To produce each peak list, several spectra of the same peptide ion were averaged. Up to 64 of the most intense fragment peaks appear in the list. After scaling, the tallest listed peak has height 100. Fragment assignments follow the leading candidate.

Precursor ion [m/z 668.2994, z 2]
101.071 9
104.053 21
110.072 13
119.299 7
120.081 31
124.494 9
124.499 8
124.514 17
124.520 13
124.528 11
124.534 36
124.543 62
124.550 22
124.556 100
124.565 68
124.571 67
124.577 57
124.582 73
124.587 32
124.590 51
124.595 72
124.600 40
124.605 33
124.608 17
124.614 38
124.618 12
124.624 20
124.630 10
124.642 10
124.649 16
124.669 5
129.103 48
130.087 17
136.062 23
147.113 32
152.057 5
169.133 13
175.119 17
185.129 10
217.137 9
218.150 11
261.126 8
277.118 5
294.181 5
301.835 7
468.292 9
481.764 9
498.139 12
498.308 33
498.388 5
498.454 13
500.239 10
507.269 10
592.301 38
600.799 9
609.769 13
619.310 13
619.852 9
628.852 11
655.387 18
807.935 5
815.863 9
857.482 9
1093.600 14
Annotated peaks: 104.053 [imm. M], 110.072 [imm. H], 120.081 [imm. F], 129.103 [y1-H2O], 130.087 [y1-NH3], 147.113 [y1], 218.150 [y2], 468.292 [y4], 619.310 [p-H3PO4^2+]
First choice: MGSEVFH(ph)HLAK
Confidence: probable
Competing matches: -
Formula: C56H87N16O18PS; Theoretical neutral mass: 1334.5843 Da; Protein: Enolase (eno, P0A6P9); Residues: 185-195; Taxon: Escherichia coli; Order taken from the database: M1-H7, H8-L9

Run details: organism=Escherichia coli. How were the ions fragmented? By HCD.